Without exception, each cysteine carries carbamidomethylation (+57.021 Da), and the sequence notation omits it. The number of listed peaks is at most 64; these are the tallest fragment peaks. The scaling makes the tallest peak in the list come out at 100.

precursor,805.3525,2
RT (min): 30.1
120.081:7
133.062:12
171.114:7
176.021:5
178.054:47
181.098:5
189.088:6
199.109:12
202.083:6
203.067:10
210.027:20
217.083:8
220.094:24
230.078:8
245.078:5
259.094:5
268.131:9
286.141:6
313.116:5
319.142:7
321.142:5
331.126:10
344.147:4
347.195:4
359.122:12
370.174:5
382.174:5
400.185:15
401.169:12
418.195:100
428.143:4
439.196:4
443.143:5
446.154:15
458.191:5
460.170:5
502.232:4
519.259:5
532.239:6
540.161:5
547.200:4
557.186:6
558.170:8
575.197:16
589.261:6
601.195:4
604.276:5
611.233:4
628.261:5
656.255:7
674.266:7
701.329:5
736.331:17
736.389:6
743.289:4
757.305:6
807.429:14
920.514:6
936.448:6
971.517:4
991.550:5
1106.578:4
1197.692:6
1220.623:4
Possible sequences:
1. DTNDEVSLFGNPTSN (prob. 0.99)
Mods: none | Chemical formula: C66H100N18O29 | Error: +0.1 ppm | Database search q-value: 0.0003 | Protein: S-layer protein (KsCSTR_09970, A0A6G7GLF5) | Position in protein: 394-408 | Neutral mass: 1608.690 Da | Termini: one end was not made by the enzyme
Explained peaks:
120.081:7 [immonium F]
133.062:12 [y1]
171.114:7 [internal PT-CO]
176.021:5 [unknown]
178.054:47 [unknown]
181.098:5 [internal PT-H2O]
189.088:6 [a2]
199.109:12 [internal PT]
202.083:6 [y2-H2O]
203.067:10 [y2-NH3]
210.027:20 [unknown]
217.083:8 [b2]
220.094:24 [y2]
230.078:8 [internal ND]
245.078:5 [internal DE]
259.094:5 [unknown]
268.131:9 [internal PTS-H2O]
286.141:6 [internal PTS]
313.116:5 [b3-H2O]
319.142:7 [internal FGN]
321.142:5 [y3]
331.126:10 [b3]
344.147:4 [internal DEV]
347.195:4 [unknown]
359.122:12 [internal NDE]
370.174:5 [internal GNPT]
382.174:5 [unknown]
400.185:15 [y4-H2O]
401.169:12 [y4-NH3]
418.195:100 [y4]
428.143:4 [b4-H2O]
439.196:4 [unknown]
443.143:5 [unknown]
446.154:15 [b4]
458.191:5 [internal NDEV]
460.170:5 [internal TNDE]
502.232:4 [unknown]
519.259:5 [unknown]
532.239:6 [y5]
540.161:5 [unknown]
547.200:4 [a5]
557.186:6 [b5-H2O]
558.170:8 [b5-NH3]
575.197:16 [b5]
589.261:6 [y6]
601.195:4 [unknown]
604.276:5 [unknown]
611.233:4 [unknown]
628.261:5 [unknown]
656.255:7 [b6-H2O]
674.266:7 [b6]
701.329:5 [unknown]
736.331:17 [y7]
736.389:6 [unknown]
743.289:4 [b7-H2O]
757.305:6 [unknown]
807.429:14 [unknown]
920.514:6 [unknown]
936.448:6 [y9]
971.517:4 [unknown]
991.550:5 [unknown]
1106.578:4 [unknown]
1197.692:6 [unknown]
1220.623:4 [unknown]

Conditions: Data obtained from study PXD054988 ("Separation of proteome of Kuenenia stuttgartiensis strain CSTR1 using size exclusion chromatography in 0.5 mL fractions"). Material from Candidatus Kuenenia stuttgartensis was analysed. Recorded for this sample: run type: fraction series; strain: CSTR1; material: cell extract; extract: size exclusion fraction F3 (0.5 mL); fraction: F3. Protease for the digest: trypsin. The peptide ions were fragmented by HCD; the mass spectrometer was Orbitrap Fusion.